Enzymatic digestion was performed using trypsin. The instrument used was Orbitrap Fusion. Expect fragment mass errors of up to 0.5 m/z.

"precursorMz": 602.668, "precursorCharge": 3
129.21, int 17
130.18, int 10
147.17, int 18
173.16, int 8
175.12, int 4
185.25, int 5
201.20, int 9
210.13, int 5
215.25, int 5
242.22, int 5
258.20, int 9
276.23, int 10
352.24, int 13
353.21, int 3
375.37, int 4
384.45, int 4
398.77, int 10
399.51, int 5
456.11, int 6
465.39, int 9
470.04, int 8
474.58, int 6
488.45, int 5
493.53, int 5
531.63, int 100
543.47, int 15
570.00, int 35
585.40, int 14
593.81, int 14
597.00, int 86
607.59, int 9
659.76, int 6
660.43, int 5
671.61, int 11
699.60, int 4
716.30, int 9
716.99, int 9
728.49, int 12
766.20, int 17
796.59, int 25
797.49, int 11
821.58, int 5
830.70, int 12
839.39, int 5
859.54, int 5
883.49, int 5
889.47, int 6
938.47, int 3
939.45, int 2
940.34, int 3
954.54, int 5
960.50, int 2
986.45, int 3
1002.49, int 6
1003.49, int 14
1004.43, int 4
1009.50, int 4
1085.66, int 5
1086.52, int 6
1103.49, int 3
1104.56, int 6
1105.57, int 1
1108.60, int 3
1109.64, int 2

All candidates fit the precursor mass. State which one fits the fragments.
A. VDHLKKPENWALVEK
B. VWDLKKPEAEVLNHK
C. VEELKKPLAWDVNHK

Which one? A, VDHLKKPENWALVEK. Matched ions (b and y): 20 for A, 4 for B and 3 for C.

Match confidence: 0.99
Matched peaks:
147.17 y1 +K
276.23 y2 +E
375.37 y3 +V
488.45 y4 +L
859.54 y7 +NWA
1085.66 y9 +PE
543.47 y9²⁺
607.59 y10²⁺ +K
671.61 y11²⁺ +K
796.59 y13²⁺ +HL
570.00 y14³⁺ +D
215.25 b2 +VD
352.24 b3 +H
474.58 b8²⁺
716.30 b12²⁺
766.20 b13²⁺ +V
830.70 b14²⁺ +E
129.21 y1-H2O
258.20 y2-H2O
821.58 b14-H2O²⁺
465.39 b4 or b8-H2O²⁺
531.63 b9²⁺ or y13³⁺
597.00 prec-H2O³⁺
353.21 b3 13C